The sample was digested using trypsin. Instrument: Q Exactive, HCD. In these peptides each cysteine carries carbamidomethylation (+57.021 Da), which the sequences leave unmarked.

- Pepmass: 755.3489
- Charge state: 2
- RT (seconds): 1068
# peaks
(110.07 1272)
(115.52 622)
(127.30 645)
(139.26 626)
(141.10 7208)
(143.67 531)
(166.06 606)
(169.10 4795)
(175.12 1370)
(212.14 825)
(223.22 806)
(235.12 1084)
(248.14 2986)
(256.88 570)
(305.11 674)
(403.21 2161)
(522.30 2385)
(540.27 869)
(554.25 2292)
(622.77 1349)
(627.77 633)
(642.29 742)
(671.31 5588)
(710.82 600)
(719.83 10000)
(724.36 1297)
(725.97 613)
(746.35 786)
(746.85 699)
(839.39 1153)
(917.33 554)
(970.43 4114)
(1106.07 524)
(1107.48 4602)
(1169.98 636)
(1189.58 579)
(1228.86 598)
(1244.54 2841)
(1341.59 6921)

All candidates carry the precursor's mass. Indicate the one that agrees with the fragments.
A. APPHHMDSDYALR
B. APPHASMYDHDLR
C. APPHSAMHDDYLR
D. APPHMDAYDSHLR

A
Matched b and y ions per candidate: 15 for A, 11 for B, 10 for C and 10 for D.

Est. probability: 0.99
Peak assignments:
110.07	imm H
141.10	a2
169.10	b2
175.12	y1
235.12	int PH
248.14	b3-H2O
403.21	b4
522.30	y4
540.27	b5
554.25	y9++
622.77	y10++
671.31	b6
710.82	y12-H2O++
719.83	y12++
724.36	y6
839.39	y7
970.43	y8
1107.48	y9
1244.54	y10
1341.59	y11